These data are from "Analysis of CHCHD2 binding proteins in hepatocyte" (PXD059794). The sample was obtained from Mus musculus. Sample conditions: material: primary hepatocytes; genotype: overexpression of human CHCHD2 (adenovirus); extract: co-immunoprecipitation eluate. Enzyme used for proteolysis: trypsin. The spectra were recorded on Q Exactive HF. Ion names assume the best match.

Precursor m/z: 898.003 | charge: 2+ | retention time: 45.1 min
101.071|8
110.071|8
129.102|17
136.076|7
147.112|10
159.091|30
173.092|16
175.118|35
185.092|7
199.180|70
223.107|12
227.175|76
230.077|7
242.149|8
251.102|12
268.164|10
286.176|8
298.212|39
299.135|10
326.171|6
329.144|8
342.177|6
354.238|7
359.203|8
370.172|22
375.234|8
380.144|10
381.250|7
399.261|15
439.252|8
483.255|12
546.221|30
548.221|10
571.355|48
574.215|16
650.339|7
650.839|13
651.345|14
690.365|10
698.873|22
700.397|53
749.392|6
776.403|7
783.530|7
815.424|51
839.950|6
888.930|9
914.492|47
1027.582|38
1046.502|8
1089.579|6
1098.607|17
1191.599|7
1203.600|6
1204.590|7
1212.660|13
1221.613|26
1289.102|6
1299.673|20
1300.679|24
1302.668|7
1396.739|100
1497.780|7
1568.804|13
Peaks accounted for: 173.092 is AT internal; 175.118 is y1; 185.092 is PS internal; 199.180 is a2; 227.175 is b2; 268.164 is IAT-18 internal; 286.176 is IAT internal; 298.212 is b3; 299.135 is PSN internal; 326.171 is EPV internal; 370.172 is PSNA internal; 375.234 is y3; 381.250 is b4-18; 399.261 is b4; 483.255 is PSNAL internal; 571.355 is y5; 690.365 is y13-17(2+); 698.873 is y13(2+); 700.397 is y6; 749.392 is y14(2+); 776.403 is y15-17(2+); 815.424 is y7; 914.492 is y8; 1027.582 is y9; 1098.607 is y10; 1212.660 is y11; 1396.739 is y13; 1497.780 is y14
Call: LIATPSNALVDEPVSIR
Chance of being right: 99%
Mods: none | Chemical formula: C79H135N21O26 | Calculated monoisotopic mass: 1793.9887 Da | Intensity explained: 65% | Cleavages seen: 12 of 16 | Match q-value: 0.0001 | Neutral mass: 1793.991 Da | Order taken from the database: P5-S6, P13-V14, S15-I16